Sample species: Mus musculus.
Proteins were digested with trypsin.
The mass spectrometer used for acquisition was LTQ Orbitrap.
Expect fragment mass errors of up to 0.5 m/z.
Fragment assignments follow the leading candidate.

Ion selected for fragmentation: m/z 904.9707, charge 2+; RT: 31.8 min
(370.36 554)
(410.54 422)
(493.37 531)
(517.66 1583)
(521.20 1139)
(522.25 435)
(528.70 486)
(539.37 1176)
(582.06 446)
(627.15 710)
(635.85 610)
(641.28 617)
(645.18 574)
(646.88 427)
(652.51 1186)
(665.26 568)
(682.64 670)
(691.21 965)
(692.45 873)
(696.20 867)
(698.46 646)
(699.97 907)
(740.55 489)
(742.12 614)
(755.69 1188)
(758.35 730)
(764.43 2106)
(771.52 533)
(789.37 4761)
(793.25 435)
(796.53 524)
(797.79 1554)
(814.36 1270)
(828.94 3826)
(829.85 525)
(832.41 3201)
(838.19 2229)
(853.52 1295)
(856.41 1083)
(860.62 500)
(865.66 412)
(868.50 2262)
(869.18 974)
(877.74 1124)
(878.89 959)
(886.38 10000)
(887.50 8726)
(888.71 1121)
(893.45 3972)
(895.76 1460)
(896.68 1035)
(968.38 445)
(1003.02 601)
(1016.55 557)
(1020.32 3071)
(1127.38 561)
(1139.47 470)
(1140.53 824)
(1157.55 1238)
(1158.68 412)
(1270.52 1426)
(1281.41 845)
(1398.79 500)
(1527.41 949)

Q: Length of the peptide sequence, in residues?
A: It contains 15 residues.

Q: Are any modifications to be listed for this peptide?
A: Yes, it bears a heavy SILAC label on K15.

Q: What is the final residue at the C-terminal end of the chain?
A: K, lysine.

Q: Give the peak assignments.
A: 539.37: y4, 652.51: y5 +I, 789.37: y6 +H, 1016.55: y8 +NL, 1281.41: y10 +HQ, 641.28: y10^2, 698.46: y11^2 +N, 797.79: y13^2 +AQ, 665.26: b6, 793.25: b7 +Q, 1020.32: b9 +NL, 1157.55: b10 +H, 1270.52: b11 +I, 1398.79: b12 +Q, 699.97: b12^2, 764.43: b13^2 +E, 828.94: b14^2 +E, 521.20: y4-18, 771.52: y6-18, 1139.47: b10-18, 1140.53: b10-17, 895.76: precursor-18^2, 1158.68: b10 13C

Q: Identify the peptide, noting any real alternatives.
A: LTAQNHQNLHIQEEK(+6.02) (prob. 99%)

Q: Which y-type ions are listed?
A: y4, y5, y6, y8, y10, y11 and y13.

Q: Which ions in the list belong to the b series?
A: b6, b7, b9, b10, b11, b12, b13 and b14.

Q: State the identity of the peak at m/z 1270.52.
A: m/z 1270.52 = b11; the first 11 residues (LTAQNHQNLHI), charge 1+.